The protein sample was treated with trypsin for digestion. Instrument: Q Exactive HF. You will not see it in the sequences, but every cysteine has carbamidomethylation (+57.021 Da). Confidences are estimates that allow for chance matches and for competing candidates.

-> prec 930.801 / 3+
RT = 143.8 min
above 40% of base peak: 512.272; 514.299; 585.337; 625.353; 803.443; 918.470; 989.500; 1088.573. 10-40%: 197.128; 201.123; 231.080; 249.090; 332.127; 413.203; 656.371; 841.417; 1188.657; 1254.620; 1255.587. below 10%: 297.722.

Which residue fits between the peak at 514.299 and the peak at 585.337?
Gap: 71.038 | Match: alanine (A) | Residue mass: 71.037

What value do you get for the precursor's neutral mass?
2789.381 Da, obtained as 3 × (m/z − 1.00728).

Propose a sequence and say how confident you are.
PVTDVITDADNLTM[Oxidation]TVVADFAAPIER (confidence 99%)

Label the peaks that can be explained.
197.128 b2, 201.123 int(VT), 231.080 int(TM[Oxidation]-H2O), 249.090 int(TM[Oxidation]), 413.203 b4, 512.272 b5, 514.299 y4, 585.337 y5, 625.353 b6, 656.371 y6, 803.443 y7, 841.417 b8, 918.470 y8, 989.500 y9, 1088.573 y10, 1254.620 b12

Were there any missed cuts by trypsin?
No missed cleavages.